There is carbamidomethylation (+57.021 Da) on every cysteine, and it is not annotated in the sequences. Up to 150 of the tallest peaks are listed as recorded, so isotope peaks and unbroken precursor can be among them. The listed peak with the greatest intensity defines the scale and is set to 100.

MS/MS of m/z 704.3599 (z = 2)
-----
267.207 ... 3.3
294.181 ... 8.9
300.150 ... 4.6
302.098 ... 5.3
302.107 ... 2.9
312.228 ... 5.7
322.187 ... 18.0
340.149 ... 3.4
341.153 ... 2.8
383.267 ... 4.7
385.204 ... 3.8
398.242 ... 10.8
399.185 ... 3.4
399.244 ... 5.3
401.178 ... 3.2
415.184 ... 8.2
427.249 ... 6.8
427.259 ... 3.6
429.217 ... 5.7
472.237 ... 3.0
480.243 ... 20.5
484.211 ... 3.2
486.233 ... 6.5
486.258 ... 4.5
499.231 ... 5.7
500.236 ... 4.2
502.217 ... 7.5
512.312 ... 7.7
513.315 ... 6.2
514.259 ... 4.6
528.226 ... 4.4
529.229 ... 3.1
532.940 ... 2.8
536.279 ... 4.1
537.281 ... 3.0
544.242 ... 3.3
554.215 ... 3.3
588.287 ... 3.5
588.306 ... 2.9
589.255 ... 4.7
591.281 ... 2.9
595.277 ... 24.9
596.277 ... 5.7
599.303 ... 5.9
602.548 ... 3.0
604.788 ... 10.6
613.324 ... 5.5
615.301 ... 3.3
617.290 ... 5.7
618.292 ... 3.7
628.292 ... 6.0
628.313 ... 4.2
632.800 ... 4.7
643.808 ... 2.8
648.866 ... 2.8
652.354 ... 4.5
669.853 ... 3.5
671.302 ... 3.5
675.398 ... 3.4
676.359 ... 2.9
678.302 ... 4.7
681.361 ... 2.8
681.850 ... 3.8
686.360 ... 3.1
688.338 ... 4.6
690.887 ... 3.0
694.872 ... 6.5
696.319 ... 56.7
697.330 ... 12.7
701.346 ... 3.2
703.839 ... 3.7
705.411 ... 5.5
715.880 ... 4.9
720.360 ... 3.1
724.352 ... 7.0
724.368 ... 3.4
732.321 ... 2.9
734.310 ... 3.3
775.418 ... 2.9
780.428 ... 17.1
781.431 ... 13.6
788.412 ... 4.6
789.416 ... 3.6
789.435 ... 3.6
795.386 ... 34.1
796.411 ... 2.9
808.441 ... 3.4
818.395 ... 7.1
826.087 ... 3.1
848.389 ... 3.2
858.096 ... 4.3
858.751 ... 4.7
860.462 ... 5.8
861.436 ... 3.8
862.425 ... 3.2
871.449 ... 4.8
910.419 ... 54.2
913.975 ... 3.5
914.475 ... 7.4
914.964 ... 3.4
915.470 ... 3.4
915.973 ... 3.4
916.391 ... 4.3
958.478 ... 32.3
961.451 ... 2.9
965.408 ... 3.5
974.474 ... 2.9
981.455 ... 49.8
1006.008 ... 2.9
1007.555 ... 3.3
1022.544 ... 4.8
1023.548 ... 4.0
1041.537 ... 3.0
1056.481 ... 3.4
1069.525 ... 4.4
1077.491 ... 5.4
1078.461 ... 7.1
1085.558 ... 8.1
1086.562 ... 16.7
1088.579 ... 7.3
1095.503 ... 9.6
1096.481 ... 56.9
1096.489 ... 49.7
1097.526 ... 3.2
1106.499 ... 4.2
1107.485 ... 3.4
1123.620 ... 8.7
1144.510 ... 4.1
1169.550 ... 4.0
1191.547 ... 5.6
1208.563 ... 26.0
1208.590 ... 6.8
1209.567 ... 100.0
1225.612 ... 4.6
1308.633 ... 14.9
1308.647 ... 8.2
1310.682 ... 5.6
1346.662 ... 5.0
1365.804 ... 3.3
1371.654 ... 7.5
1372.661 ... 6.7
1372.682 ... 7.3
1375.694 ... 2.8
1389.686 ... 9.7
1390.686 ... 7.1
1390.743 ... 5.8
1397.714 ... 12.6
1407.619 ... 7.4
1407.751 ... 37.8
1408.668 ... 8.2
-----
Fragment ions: 294.181 [y2], 302.098 [internal N[Deamidated]AD], 312.228 [b3], 340.149 [y6-NH3^2+], 415.184 [internal IN[Deamidated]AD], 427.259 [b4], 480.243 [y4], 595.277 [y5], 596.277 [y5 isotope], 613.324 [b6], 678.302 [y6-H2O], 696.319 [y6], 795.386 [y7], 796.411 [b8-NH3], 910.419 [y8], 981.455 [y9], 1078.461 [y10-H2O], 1096.481 [y10], 1191.547 [y11-H2O], 1209.567 [y11], 1308.633 [y12]
Proposed sequence: VVIN[Deamidated]ADVTDADFK
How sure: 99%
Close rivals: none in contention
Modified residues: deamidation on N4
Theoretical neutral mass: 1406.6929 Da
Matched intensity: 38%
Backbone bonds with an ion: 10 of 12
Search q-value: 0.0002
Neutral mass: 1406.705 Da

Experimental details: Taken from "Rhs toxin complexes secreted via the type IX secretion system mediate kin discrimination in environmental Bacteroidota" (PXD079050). Sample source (organism): Chryseobacterium nematophagum. Experimental condition: material: culture supernatant (secreted proteins); time: overnight culture; extract: TCA precipitation. Proteolysis: trypsin. The mass spectrometer used for acquisition was timsTOF HT.